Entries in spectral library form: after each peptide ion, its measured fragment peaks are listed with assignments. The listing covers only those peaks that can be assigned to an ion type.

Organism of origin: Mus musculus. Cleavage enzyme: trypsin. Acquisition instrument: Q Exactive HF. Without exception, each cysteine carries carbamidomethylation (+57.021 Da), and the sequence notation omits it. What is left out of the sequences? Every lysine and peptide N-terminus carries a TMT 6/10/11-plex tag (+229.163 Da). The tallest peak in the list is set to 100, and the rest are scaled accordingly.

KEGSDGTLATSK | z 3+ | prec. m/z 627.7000
230.171	100	intact tag
358.739	10	b2++
376.276	32	y1
463.308	33	y2
488.280	67	b5++
516.790	24	b6++
558.309	16	b7-H2O++
564.357	43	y3
567.315	42	b7++
623.858	11	b8++
635.394	46	y4
659.374	11	b9++
748.479	13	y5
906.549	15	y7
975.560	13	b5
Match confidence: probable

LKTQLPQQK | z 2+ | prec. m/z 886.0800
230.171	100	intact tag
315.260	10	a1
343.254	13	b1
376.277	24	y1
465.313	5	b4++
487.309	5	y2-NH3
504.335	12	y2
615.369	4	y3-NH3
632.395	5	y3
672.520	7	a2
700.514	18	b2
714.952	4	y8++
729.447	61	y4
773.572	5	a3
801.560	11	b3
842.532	8	y5
877.565	3	parent-NH3++
901.626	16	a4
929.621	41	b4
970.592	3	y6
1014.711	19	a5
1042.704	28	b5
1071.638	7	y7
1267.814	4	b7
Match confidence: confident

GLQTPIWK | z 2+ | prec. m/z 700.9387
101.072	7	Imm-Q
230.171	100	intact tag
287.192	19	b1
372.281	15	a2
376.276	31	y1
400.277	20	b2
500.341	9	a3
528.335	32	b3
562.356	25	y2
601.388	11	a4
629.383	19	b4
772.494	24	y4
811.525	7	a6
839.519	7	b6
Match confidence: confident

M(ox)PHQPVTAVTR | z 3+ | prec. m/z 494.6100
101.072	33	Imm-Q
110.072	42	Imm-H
112.087	18	Imm-R-NH3
158.093	44	y1-NH3
175.119	69	y1
230.171	100	intact tag
259.140	19	y2-NH3
377.207	26	b1
547.320	71	y5
611.318	18	b3
646.389	17	y6
743.443	64	y7
Match confidence: confident

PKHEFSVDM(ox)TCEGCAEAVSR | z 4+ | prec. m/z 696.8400
133.043	29	Imm-C(cam)
175.119	29	y1
201.087	10	internal-AE
230.171	46	intact tag
245.125	13	y2-NH3
262.151	14	y2
272.125	10	internal-AEA
361.220	9	y3
411.274	18	b3++
432.258	29	y4
466.932	21	b8+++
475.796	35	b4++
549.331	23	b5++
561.300	22	y5
583.841	20	b6-H2O++
592.846	36	b6++
632.338	34	y6
642.381	17	b7++
699.895	100	b8++
773.414	10	b9++
792.368	13	y7
814.931	8	b10-H2O++
849.390	47	y8
978.434	20	y9
Match confidence: confident

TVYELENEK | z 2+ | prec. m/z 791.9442
136.076	8	Imm-Y
230.171	100	intact tag
293.114	4	internal-YE
303.223	15	a1
331.218	39	b1
376.276	29	y1
402.292	12	a2
412.277	5	b2-H2O
430.287	27	b2
487.309	4	y2-H2O
505.319	10	y2
565.356	7	a3
593.351	18	b3
619.362	17	y3
694.400	8	a4
722.394	33	b4
748.405	10	y4
835.479	12	b5
861.491	10	y5
964.521	11	b6
990.532	6	y6
1078.565	5	b7
1153.597	7	y7
1252.661	4	y8
Match confidence: confident